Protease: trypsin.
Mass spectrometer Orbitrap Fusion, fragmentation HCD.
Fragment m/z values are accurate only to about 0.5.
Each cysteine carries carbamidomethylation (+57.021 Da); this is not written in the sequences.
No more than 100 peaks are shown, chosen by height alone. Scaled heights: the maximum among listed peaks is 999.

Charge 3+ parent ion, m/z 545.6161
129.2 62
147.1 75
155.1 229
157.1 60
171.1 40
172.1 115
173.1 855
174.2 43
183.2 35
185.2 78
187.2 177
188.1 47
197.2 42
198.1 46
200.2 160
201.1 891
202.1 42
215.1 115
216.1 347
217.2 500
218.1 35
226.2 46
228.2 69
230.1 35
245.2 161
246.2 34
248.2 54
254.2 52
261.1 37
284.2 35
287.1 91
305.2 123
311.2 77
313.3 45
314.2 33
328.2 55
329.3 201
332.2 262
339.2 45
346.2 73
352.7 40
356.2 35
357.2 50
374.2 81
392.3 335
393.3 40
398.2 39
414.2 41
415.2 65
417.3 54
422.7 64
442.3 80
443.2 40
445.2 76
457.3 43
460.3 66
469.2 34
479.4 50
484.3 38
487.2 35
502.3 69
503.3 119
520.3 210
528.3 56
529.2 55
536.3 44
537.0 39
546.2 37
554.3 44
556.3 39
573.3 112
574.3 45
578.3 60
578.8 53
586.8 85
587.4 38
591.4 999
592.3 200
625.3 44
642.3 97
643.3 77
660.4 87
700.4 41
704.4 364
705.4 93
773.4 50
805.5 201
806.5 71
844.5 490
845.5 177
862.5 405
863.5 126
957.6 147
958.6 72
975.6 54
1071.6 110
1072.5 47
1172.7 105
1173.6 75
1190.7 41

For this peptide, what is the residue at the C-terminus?
Lysine, i.e. K.

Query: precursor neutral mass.
1633.826 Da, found by subtracting 1.00728 from the m/z and multiplying the difference by 3.

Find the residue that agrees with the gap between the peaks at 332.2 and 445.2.
The residue matching the gap of 113.0 is leucine or isoleucine (L/I), residue mass 113.1.

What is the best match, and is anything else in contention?
- AEMITNLGTIAQSGTK (99%)

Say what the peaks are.
147.1 is y1, 248.2 is y2, 305.2 is y3, 392.3 is y4, 520.3 is y5, 591.4 is y6, 704.4 is y7, 805.5 is y8, 862.5 is y9, 975.6 is y10, 1190.7 is y12, 201.1 is b2, 332.2 is b3, 445.2 is b4, 660.4 is b6, 773.4 is b7, 374.2 is y4-H2O, 502.3 is y5-H2O, 503.3 is y5-NH3, 573.3 is y6-H2O, 957.6 is y10-H2O, 1071.6 is y11-H2O, 1172.7 is y12-H2O, 528.3 is b5-H2O, 642.3 is b6-H2O, 173.1 is a2, 393.3 is y4 isotope, 574.3 is y6-H2O isotope, 592.3 is y6 isotope, 705.4 is y7 isotope, 806.5 is y8 isotope, 863.5 is y9 isotope, 958.6 is y10-H2O isotope, 1072.5 is y11-H2O isotope

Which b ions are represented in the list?
b2, b3, b4, b6 and b7.